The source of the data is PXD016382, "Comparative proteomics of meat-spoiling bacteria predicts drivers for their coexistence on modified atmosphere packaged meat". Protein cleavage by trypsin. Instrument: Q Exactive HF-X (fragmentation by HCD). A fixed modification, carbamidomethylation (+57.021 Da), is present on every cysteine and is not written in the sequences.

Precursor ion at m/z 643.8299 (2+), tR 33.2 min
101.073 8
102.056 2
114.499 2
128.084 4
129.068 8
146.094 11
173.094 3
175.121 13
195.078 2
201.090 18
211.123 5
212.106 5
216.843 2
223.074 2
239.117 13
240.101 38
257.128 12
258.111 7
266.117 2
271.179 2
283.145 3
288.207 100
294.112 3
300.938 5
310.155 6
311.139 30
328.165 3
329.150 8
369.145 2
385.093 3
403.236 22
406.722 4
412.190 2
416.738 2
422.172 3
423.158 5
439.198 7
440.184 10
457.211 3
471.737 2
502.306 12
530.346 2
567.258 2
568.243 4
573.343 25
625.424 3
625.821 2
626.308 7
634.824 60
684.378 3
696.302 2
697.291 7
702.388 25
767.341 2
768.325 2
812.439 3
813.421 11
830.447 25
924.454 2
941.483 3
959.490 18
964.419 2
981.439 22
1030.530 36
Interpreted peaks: 175.12: y1, 288.21: y2, 403.24: y3, 502.31: y4, 573.34: y5, 702.39: y6, 830.45: y7, 959.49: y8, 1030.53: y9, 257.13: b2, 328.17: b3, 457.21: b4, 271.18: y2-NH3, 684.38: y6-H2O, 812.44: y7-H2O, 813.42: y7-NH3, 406.72: y7-H2O(2+), 941.48: y8-H2O, 471.74: y8-NH3(2+), 239.12: b2-H2O, 240.10: b2-NH3, 310.16: b3-H2O, 311.14: b3-NH3, 439.20: b4-H2O, 440.18: b4-NH3, 567.26: b5-H2O, 568.24: b5-NH3, 696.30: b6-H2O, 697.29: b6-NH3, 767.34: b7-H2O, 768.33: b7-NH3, 981.44: b9-H2O, 101.07: a1, 634.82: precursor-H2O(2+), 173.09: internal-AE-CO, 201.09: internal-AE, 258.11: internal-EQ, 329.15: internal-QAE, 102.06: Imm-E
Candidates, best first:
1. QQAEQEAVDIR: 99%
Elemental formula: C52H87N17O21 | Calculated monoisotopic mass: 1285.6262 Da | Mass error: +14.8 ppm | Explained intensity: 87% | Backbone bonds with an ion: 9 of 10 | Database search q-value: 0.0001 | From protein: Translation initiation factor IF-2 (infB, A0AAW9JZQ6) | Residues: 693-703 | Observed mass: 1285.645 Da